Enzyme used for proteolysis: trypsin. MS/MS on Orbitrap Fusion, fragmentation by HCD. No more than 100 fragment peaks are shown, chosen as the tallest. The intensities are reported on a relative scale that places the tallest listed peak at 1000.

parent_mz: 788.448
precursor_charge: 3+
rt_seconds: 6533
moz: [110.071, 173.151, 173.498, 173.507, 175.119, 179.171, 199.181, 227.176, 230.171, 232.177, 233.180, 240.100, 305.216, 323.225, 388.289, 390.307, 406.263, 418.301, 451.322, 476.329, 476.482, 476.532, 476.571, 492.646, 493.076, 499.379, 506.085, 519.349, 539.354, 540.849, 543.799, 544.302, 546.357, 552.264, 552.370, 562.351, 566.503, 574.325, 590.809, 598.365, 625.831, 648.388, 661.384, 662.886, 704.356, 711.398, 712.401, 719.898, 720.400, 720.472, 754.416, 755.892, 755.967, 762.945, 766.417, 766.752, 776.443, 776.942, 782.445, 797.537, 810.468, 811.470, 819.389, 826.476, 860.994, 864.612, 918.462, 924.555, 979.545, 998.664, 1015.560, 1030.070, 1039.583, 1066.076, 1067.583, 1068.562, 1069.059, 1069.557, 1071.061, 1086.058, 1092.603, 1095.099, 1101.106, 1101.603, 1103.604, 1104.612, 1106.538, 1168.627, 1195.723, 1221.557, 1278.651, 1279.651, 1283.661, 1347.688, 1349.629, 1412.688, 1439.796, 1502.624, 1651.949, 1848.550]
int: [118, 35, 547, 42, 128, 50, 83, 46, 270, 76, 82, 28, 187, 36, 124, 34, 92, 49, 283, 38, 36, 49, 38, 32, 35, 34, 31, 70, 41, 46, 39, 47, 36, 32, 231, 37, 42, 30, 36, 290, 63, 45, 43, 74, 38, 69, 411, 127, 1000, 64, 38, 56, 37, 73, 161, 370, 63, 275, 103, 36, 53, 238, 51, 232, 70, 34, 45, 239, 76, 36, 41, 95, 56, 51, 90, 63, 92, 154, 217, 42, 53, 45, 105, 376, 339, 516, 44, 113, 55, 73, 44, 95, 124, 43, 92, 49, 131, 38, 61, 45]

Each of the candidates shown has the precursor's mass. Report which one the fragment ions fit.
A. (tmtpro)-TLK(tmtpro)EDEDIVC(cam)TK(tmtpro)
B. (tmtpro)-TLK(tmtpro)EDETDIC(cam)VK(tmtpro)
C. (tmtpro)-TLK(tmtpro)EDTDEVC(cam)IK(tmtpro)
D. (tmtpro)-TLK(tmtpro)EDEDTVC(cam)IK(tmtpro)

(tmtpro)-TLK(tmtpro)EDEDIVC(cam)TK(tmtpro), labeled A. Matched ions (b and y): 22 for A, 13 for B, 12 for C and 16 for D.

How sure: confident
Ions assigned: tag ion = 305.216 | b_1 = 406.263 | y_1 = 451.322 | b_3(2+) = 476.329 | b_2 = 519.349 | b_4(2+) = 540.849 | y_2 = 552.370 | b_5(2+) = 598.365 | b_6(2+) = 662.886 | b_7-H2O(2+) = 711.398 | y_3 = 712.401 | b_7(2+) = 720.400 | b_8(2+) = 776.942 | p-H2O(3+) = 782.445 | y_4 = 811.470 | b_9(2+) = 826.476 | y_5 = 924.555 | y_11(2+) = 979.545 | y_6 = 1039.583 | y_7 = 1168.627 | b_5 = 1195.723 | y_8 = 1283.661 | y_9 = 1412.688 | b_7 = 1439.796 | b_9 = 1651.949